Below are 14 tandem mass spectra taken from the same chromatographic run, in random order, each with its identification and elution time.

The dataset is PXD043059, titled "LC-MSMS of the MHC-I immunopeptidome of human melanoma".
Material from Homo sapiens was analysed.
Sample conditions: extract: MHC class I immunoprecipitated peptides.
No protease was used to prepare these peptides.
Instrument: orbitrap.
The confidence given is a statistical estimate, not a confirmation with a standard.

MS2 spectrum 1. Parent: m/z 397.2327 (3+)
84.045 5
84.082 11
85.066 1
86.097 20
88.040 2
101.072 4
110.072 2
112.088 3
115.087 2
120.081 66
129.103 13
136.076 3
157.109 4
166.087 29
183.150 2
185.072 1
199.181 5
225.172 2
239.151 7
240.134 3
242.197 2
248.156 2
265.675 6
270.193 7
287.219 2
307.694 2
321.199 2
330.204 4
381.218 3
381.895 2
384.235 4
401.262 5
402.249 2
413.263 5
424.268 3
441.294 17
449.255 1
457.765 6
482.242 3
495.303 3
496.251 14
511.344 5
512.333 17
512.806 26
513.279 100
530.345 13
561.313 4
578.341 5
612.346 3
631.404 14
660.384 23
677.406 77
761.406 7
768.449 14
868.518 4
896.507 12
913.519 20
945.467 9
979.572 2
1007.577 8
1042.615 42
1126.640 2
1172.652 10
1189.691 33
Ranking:
* RLQDVRQKF (99%)
Fragment matches: {"y1": 166.09, "y4": 578.34, "y5": 677.41, "b2": 270.19, "b4": 513.28, "b5": 612.35, "b6": 768.45, "b7": 896.51, "b8²⁺": 512.81, "y4-NH3": 561.31, "y5-NH3": 660.38, "b4-NH3": 496.25, "b8-NH3": 1007.58, "a2": 242.20, "a7": 868.52, "internal VRQ": 384.24, "internal RQK": 413.26, "internal VRQK": 512.33, "Q-NH3 immonium": 84.05, "K-NH3 immonium": 84.08, "L/I immonium": 86.10, "D immonium": 88.04, "Q immonium": 101.07, "R-NH3 immonium": 112.09, "F immonium": 120.08}
RT: 34.4 min

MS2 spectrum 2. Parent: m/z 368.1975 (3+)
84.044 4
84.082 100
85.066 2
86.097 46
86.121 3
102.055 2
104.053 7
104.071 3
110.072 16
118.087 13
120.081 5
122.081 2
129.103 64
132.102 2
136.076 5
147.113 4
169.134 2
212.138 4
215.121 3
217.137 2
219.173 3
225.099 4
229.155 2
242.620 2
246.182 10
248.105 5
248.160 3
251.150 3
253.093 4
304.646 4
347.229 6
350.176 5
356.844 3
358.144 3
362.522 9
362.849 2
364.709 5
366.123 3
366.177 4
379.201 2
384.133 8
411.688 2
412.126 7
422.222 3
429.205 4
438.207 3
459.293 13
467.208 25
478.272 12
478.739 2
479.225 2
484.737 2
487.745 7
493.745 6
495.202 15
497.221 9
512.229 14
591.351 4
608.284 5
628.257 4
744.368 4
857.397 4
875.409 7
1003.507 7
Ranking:
* KMDHLMTKV (99%)
Fragment matches: {"y1": 118.09, "y2": 246.18, "y3": 347.23, "y4": 478.27, "y5": 591.35, "y6²⁺": 364.71, "y7²⁺": 422.22, "y8²⁺": 487.75, "b4": 512.23, "b7": 857.40, "b7²⁺": 429.21, "y2-NH3": 229.16, "y8-H2O²⁺": 478.74, "y8-NH3²⁺": 479.23, "b3-NH3": 358.14, "b4-NH3": 495.20, "b4-NH3²⁺": 248.11, "b5-NH3": 608.28, "b5-NH3²⁺": 304.65, "b8-NH3²⁺": 484.74, "p-NH3³⁺": 362.52, "internal DHL": 366.18, "internal MDH": 384.13, "internal MDHL": 497.22, "K-NH3 immonium": 84.08, "L/I immonium": 86.10, "M immonium": 104.05, "H immonium": 110.07}
RT: 36.3 min

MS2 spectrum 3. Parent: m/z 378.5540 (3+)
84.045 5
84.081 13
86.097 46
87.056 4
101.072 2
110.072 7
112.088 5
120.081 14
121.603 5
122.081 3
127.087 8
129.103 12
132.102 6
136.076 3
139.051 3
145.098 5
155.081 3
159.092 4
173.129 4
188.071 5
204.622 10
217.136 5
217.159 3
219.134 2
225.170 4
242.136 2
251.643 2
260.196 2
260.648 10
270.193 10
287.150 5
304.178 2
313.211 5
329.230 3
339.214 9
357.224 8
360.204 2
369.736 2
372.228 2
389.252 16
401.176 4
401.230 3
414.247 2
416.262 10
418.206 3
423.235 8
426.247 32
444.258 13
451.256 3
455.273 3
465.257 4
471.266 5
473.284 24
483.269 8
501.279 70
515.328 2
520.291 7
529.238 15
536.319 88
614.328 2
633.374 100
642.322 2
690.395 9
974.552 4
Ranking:
* RLSSGPFRTI (99%)
Fragment matches: {"y1": 132.10, "y3": 389.25, "y4": 536.32, "y5": 633.37, "y6": 690.40, "b2": 270.19, "b3": 357.22, "b4": 444.26, "b5": 501.28, "b8²⁺": 451.26, "y3-NH3": 372.23, "b2-NH3²⁺": 127.09, "b3-H2O": 339.21, "b4-H2O": 426.25, "b5-H2O": 483.27, "b5-H2O²⁺": 242.14, "a3": 329.23, "a4": 416.26, "a5": 473.28, "internal GP": 155.08, "internal FR": 304.18, "internal PFR": 401.23, "L/I immonium": 86.10, "R-NH3 immonium": 112.09, "F immonium": 120.08}
RT: 51.8 min

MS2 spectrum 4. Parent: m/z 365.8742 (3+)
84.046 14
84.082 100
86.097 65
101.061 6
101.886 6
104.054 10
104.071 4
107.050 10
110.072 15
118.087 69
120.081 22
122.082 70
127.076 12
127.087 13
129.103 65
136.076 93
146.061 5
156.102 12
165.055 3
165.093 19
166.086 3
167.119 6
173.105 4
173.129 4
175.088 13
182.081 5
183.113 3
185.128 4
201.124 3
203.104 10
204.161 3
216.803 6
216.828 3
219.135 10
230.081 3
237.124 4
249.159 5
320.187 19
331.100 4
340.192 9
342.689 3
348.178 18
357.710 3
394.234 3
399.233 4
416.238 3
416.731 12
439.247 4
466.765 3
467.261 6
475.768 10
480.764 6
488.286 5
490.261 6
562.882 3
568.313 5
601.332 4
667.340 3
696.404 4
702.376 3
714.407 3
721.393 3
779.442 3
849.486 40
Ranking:
* KTNEKLYTV (99%)
Fragment matches: {"y1": 118.09, "y2": 219.14, "b4²⁺": 237.12, "b5": 601.33, "b6": 714.41, "b6²⁺": 357.71, "b7²⁺": 439.25, "y2-H2O": 201.12, "b6-H2O": 696.40, "b8-H2O²⁺": 480.76, "E-H2O immonium": 84.05, "K-NH3 immonium": 84.08, "L/I immonium": 86.10, "Y immonium": 136.08}
RT: 36.3 min

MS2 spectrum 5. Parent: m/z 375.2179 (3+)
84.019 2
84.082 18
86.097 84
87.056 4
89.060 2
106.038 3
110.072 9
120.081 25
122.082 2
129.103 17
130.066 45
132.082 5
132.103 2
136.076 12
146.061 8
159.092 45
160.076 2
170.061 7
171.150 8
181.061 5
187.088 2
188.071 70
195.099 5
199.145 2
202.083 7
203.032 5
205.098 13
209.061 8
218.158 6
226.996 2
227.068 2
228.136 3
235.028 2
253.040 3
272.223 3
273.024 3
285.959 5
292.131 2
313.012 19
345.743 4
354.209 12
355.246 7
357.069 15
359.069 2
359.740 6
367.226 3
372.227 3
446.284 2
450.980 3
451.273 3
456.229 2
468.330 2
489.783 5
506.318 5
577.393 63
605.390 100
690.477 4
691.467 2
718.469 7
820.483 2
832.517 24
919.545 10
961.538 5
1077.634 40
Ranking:
* VVRLHINSW (99%)
Fragment matches: {"y1": 205.10, "y2": 292.13, "b2": 199.15, "b3": 355.25, "b4": 468.33, "b5": 605.39, "b6": 718.47, "b6²⁺": 359.74, "b7": 832.52, "b8": 919.55, "y1-H2O": 187.09, "b8-H2O²⁺": 451.27, "a2": 171.15, "a5": 577.39, "a6": 690.48, "internal NS": 202.08, "internal IN": 228.14, "internal VRLH": 506.32, "L/I immonium": 86.10, "N immonium": 87.06, "H immonium": 110.07, "W immonium": 159.09}
RT: 60.3 min

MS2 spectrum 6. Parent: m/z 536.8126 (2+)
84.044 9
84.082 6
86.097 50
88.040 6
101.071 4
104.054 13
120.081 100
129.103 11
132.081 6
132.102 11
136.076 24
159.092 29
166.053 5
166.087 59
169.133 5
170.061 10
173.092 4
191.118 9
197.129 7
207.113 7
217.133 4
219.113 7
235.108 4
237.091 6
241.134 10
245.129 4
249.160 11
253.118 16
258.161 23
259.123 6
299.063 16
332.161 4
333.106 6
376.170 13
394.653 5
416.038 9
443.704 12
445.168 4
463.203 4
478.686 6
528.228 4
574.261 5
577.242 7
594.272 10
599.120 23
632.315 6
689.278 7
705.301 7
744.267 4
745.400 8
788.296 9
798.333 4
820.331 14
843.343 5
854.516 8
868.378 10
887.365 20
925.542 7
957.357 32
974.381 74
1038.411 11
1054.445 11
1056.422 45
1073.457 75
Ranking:
* FAEQRIPVL (98%)
Fragment matches: {"y1": 132.10, "y7": 854.52, "y8": 925.54, "b2": 219.11, "b5": 632.32, "b6": 745.40, "a2": 191.12, "E-H2O immonium": 84.04, "L/I immonium": 86.10, "Q immonium": 101.07, "F immonium": 120.08}
RT: 72.7 min

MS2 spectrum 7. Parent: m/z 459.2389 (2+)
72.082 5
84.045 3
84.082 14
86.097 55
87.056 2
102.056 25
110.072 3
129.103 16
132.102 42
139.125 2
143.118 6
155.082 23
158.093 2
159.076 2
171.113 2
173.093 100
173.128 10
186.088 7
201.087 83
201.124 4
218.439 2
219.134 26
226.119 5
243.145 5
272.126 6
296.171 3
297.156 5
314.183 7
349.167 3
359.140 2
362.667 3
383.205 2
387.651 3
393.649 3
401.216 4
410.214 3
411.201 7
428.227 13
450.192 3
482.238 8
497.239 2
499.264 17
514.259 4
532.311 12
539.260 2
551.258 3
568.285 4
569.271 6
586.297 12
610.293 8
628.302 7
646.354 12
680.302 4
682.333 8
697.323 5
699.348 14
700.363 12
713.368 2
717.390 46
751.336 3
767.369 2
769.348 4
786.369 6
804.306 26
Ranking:
* AEANKNASI (99%)
Fragment matches: {"y1": 132.10, "y2": 219.13, "y5": 532.31, "y6": 646.35, "y7": 717.39, "b2": 201.09, "b3": 272.13, "b5": 514.26, "b6": 628.30, "b7": 699.35, "b8": 786.37, "y2-H2O": 201.12, "y7-NH3": 700.36, "b5-NH3": 497.24, "b6-H2O": 610.29, "b8-NH3": 769.35, "a2": 173.09, "internal AN-CO": 158.09, "internal AS": 159.08, "internal AN": 186.09, "internal NK": 243.15, "internal ANK": 314.18, "internal KNAS": 401.22, "internal ANKN": 428.23, "E-H2O immonium": 84.05, "K-NH3 immonium": 84.08, "L/I immonium": 86.10, "N immonium": 87.06, "E immonium": 102.06}
RT: 21.7 min

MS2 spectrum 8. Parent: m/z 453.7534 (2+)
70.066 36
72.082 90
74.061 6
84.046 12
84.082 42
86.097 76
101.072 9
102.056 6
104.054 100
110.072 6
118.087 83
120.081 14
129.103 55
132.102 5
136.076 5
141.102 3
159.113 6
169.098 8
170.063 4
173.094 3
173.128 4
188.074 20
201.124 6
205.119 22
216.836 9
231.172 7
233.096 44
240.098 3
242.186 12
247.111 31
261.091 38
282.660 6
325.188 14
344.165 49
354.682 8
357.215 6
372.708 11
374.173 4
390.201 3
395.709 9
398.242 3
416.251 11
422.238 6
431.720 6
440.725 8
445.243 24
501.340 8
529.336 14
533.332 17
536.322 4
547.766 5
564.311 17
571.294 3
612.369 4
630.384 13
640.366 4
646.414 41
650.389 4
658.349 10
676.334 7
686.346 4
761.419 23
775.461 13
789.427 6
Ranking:
* MELKSSLV (98%)
Fragment matches: {"y1": 118.09, "y2": 231.17, "y5": 533.33, "y6": 646.41, "y7": 775.46, "b2": 261.09, "b3": 374.17, "b6": 676.33, "b7": 789.43, "b5-H2O": 571.29, "a2": 233.10, "p-NH3²⁺": 445.24, "internal SL-CO": 173.13, "internal SL": 201.12, "internal LK": 242.19, "internal LKSS": 416.25, "V immonium": 72.08, "E-H2O immonium": 84.05, "K-NH3 immonium": 84.08, "L/I immonium": 86.10, "E immonium": 102.06, "M immonium": 104.05}
RT: 58.4 min

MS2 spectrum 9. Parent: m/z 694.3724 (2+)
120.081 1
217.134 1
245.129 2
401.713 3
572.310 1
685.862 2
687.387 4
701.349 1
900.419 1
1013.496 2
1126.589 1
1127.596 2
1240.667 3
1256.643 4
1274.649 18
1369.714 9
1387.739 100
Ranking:
* FPIIDDRNREL (99%)
Fragment matches: {"y5": 687.39, "y6²⁺": 401.71, "y9²⁺": 572.31, "y10": 1240.67, "b2": 245.13, "b6": 701.35, "b9": 1127.60, "b10": 1256.64, "y7-NH3": 900.42, "y8-NH3": 1013.50, "y9-NH3": 1126.59, "a2": 217.13, "p-NH3²⁺": 685.86, "p": 1387.74, "F immonium": 120.08}
RT: 64.4 min

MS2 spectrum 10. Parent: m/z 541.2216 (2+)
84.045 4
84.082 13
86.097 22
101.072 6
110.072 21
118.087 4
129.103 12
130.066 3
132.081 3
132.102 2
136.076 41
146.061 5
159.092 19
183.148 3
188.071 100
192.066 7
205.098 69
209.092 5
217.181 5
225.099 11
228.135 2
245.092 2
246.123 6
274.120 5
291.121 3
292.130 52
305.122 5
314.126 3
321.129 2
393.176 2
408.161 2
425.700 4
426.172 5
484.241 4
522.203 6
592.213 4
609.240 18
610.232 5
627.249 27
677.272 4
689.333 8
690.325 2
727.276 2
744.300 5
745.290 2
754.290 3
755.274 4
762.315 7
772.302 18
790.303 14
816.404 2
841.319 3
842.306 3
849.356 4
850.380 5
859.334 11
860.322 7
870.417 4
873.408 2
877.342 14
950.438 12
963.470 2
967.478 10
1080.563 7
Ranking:
* HSNSNSYSW (99%)
Fragment matches: {"y1": 205.10, "y2": 292.13, "b2": 225.10, "b4": 426.17, "b6": 627.25, "b6²⁺": 314.13, "b7": 790.30, "b8": 877.34, "y2-H2O": 274.12, "b3-H2O": 321.13, "b4-H2O": 408.16, "b5-H2O": 522.20, "b6-H2O": 609.24, "b6-H2O²⁺": 305.12, "b7-H2O": 772.30, "b8-H2O": 859.33, "b8-NH3": 860.32, "a7": 762.32, "H immonium": 110.07, "Y immonium": 136.08, "W immonium": 159.09}
RT: 41.6 min

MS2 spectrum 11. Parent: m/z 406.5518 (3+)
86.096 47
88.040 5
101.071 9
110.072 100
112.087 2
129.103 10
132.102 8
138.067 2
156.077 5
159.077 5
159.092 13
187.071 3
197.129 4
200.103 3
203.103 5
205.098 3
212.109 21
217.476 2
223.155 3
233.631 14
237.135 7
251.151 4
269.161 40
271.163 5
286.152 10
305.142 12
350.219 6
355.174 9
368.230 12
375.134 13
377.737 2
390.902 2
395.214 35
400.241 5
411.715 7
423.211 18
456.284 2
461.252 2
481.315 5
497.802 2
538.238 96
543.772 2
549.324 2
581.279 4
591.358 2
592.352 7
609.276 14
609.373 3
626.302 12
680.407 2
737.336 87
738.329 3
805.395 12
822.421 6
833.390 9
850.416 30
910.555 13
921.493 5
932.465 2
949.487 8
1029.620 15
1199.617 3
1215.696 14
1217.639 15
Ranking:
* REHDAQIVHI (99%)
Fragment matches: {"y1": 132.10, "y2": 269.16, "y3": 368.23, "y4": 481.32, "y5": 609.37, "y6": 680.41, "b2": 286.15, "b3": 423.21, "b3²⁺": 212.11, "b4": 538.24, "b5": 609.28, "b5²⁺": 305.14, "b6": 737.34, "b7": 850.42, "b8": 949.49, "b9²⁺": 543.77, "y2-H2O": 251.15, "y3-H2O": 350.22, "y5-NH3": 592.35, "b3-H2O²⁺": 203.10, "b7-NH3": 833.39, "b8-NH3": 932.47, "a3": 395.21, "a5": 581.28, "a7": 822.42, "a8": 921.49, "p": 1217.64, "internal DA-CO": 159.08, "internal DA": 187.07, "internal AQ": 200.10, "internal VH": 237.14, "L/I immonium": 86.10, "D immonium": 88.04, "Q immonium": 101.07, "H immonium": 110.07, "R-NH3 immonium": 112.09}
RT: 40.0 min

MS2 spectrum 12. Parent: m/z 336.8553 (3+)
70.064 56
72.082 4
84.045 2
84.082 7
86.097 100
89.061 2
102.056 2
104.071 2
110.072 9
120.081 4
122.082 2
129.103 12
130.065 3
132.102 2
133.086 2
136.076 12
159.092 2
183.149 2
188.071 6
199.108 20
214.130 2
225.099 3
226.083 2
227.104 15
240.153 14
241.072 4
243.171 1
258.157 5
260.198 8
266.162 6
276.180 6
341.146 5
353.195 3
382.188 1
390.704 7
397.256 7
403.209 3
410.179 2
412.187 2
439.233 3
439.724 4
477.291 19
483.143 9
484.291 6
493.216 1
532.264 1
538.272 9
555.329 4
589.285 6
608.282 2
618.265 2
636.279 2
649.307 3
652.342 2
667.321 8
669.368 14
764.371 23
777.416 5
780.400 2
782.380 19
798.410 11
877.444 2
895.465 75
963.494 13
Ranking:
* LPENASHKL (99%)
Fragment matches: {"y1": 132.10, "y2": 260.20, "y3": 397.26, "y4": 484.29, "y5": 555.33, "y6": 669.37, "y7": 798.41, "y8": 895.47, "b8": 877.44, "b8²⁺": 439.23, "y2-NH3": 243.17, "y6-NH3": 652.34, "y7-H2O": 780.40, "y7-H2O²⁺": 390.70, "y8-NH3²⁺": 439.72, "a2": 183.15, "internal PE-CO": 199.11, "internal SH": 225.10, "internal PE": 227.10, "internal HK": 266.16, "internal PEN": 341.15, "internal SHK": 353.20, "internal NASH": 410.18, "internal PENA": 412.19, "internal PENASH": 636.28, "P immonium": 70.06, "E-H2O immonium": 84.05, "K-NH3 immonium": 84.08, "L/I immonium": 86.10, "E immonium": 102.06, "H immonium": 110.07}
RT: 28.9 min

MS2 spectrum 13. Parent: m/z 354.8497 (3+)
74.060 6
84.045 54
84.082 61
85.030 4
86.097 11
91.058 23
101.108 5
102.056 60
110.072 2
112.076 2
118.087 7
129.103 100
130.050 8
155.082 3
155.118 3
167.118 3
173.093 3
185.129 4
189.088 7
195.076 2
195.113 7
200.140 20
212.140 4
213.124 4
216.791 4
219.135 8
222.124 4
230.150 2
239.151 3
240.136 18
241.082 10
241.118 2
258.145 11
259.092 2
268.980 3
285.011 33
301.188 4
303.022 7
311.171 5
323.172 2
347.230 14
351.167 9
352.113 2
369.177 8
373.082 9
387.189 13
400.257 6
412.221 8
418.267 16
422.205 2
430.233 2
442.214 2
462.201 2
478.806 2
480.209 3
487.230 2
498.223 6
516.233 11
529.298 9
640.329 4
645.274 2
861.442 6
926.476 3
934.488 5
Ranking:
* KEEEEAKTV (99%)
Fragment matches: {"y1": 118.09, "y2": 219.14, "y3": 347.23, "y4": 418.27, "b2": 258.15, "b3": 387.19, "b4": 516.23, "b5": 645.27, "y4-H2O": 400.26, "y5-H2O": 529.30, "b2-H2O": 240.14, "b2-NH3": 241.12, "b3-H2O": 369.18, "b4-H2O": 498.22, "a1": 101.11, "a2": 230.15, "internal AKT": 301.19, "internal EAKT": 430.23, "T immonium": 74.06, "E-H2O immonium": 84.05, "K-NH3 immonium": 84.08, "E immonium": 102.06}
RT: 15.9 min

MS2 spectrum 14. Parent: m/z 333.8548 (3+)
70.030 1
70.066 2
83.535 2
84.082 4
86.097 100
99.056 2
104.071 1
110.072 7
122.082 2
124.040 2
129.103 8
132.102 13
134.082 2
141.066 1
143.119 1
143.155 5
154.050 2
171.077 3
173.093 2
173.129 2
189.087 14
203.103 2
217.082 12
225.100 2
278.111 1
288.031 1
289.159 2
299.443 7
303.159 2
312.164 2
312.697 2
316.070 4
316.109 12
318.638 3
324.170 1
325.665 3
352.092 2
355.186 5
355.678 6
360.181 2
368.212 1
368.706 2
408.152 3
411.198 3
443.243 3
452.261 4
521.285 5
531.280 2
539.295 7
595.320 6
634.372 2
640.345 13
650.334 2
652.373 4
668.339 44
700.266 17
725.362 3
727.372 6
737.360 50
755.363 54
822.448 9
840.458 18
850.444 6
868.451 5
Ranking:
* SEKSVHSLI (98%)
Fragment matches: {"y1": 132.10, "b2": 217.08, "b3²⁺": 173.09, "b5": 531.28, "b6": 668.34, "b7": 755.36, "b8": 868.45, "b6-H2O": 650.33, "b6-H2O²⁺": 325.67, "b7-H2O": 737.36, "b8-H2O": 850.44, "a2": 189.09, "a6": 640.35, "a7": 727.37, "a8": 840.46, "internal HS": 225.10, "internal SVH": 324.17, "internal SVHS": 411.20, "internal KSVH": 452.26, "K-NH3 immonium": 84.08, "L/I immonium": 86.10, "H immonium": 110.07}
RT: 39.9 min